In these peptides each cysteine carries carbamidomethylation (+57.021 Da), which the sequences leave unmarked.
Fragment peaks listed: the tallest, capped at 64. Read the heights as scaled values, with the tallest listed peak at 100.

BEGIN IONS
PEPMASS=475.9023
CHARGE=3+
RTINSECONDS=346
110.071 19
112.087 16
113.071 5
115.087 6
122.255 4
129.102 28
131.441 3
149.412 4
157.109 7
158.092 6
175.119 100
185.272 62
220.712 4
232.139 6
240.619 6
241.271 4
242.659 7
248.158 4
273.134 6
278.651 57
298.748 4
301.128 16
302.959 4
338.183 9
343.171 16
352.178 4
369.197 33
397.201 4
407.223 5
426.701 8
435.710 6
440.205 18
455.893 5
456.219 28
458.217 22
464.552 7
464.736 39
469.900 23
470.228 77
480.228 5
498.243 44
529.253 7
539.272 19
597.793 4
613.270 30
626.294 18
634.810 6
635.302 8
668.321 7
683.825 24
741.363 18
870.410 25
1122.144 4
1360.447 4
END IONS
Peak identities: 175.119 = y1, 232.139 = y2, 369.197 = y3, 498.243 = y4, 613.270 = y5, 741.363 = y6, 870.410 = y7, 435.710 = y7++, 635.302 = y10++, 278.651 = b4++, 343.171 = b5++, 407.223 = b6++, 464.736 = b7++, 529.253 = b8++, 597.793 = b9++, 626.294 = b10++, 157.109 = y1-H2O, 158.092 = y1-NH3, 352.178 = y3-NH3, 480.228 = y4-H2O, 240.619 = y4-H2O++, 426.701 = y7-H2O++, 539.272 = b4-NH3, 668.321 = b5-NH3, 456.219 = b7-NH3++, 469.900 = precursor-H2O+++, 470.228 = precursor-NH3+++, 110.071 = imm(H), 112.087 = imm(R-NH3)
Suggested sequence: RQRDEKDEHGR
Estimated probability: 99%
Mods: none; Error: -1.3 ppm; Explained intensity: 71%; Backbone bonds with an ion: 8 of 10; Protein match: Heterogeneous nuclear ribonucleoprotein U-like protein 2 (HNRNPUL2, Q1KMD3); Taxon: Homo sapiens; Measured neutral mass: 1424.685 Da

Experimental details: The sample material stems from Homo sapiens. Sample conditions: material: high-grade serous ovarian tumour tissue; clinical group: high-grade serous ovarian cancer. Peptides were produced with trypsin as the protease. The data were collected using HCD fragmentation.